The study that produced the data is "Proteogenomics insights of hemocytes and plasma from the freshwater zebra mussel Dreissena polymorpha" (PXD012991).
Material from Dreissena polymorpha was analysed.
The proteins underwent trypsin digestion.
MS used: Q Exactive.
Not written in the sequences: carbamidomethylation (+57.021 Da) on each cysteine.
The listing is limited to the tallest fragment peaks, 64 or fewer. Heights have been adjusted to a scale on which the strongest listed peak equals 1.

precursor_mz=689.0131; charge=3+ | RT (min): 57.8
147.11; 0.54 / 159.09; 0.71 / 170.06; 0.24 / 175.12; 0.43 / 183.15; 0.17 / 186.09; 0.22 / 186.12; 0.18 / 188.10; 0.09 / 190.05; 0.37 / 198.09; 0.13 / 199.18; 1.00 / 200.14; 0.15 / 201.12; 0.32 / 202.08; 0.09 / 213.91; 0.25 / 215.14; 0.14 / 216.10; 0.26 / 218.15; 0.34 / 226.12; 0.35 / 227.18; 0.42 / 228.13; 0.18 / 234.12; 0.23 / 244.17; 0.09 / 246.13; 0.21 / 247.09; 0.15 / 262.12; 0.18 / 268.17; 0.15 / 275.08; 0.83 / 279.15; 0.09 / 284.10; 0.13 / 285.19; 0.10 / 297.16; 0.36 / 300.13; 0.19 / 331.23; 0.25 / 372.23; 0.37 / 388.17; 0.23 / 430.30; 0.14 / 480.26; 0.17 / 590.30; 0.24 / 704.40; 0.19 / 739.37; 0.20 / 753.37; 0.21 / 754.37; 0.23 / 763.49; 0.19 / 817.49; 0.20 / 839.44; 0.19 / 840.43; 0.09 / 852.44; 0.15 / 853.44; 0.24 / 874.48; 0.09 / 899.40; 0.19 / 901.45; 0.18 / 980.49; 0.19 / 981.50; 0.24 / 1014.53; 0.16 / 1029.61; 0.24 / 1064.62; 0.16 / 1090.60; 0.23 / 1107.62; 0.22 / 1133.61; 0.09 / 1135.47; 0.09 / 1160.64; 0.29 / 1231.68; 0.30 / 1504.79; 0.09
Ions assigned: 147.11: y(1) +K | 218.15: y(2) +A | 331.23: y(3) +L | 430.30: y(4) +V | 1029.61: y(9) | 1160.64: y(10) +M | 1231.68: y(11) +A | 839.44: y(15)²⁺ | 275.08: b(2) +NC | 388.17: b(3) +I | 200.14: y(2)-H2O | 201.12: y(2)-NH3 | 247.09: a(2) | 300.13: GQN internal
Peptide matches:
#1 NCIGQNFAMNEEKVVLAK [99%]
Modifications: only the fixed ones; Formula: C88H145N25O28S2; Monoisotopic mass: 2064.0132 Da; Bonds covered: 9 of 17; From protein: Cytochrome P450 (DPMN_035140, A0A9D4M6Z3); Organism: Dreissena polymorpha; Order not fixed by the main ion series: N1-C2, G4-F7, N10-V14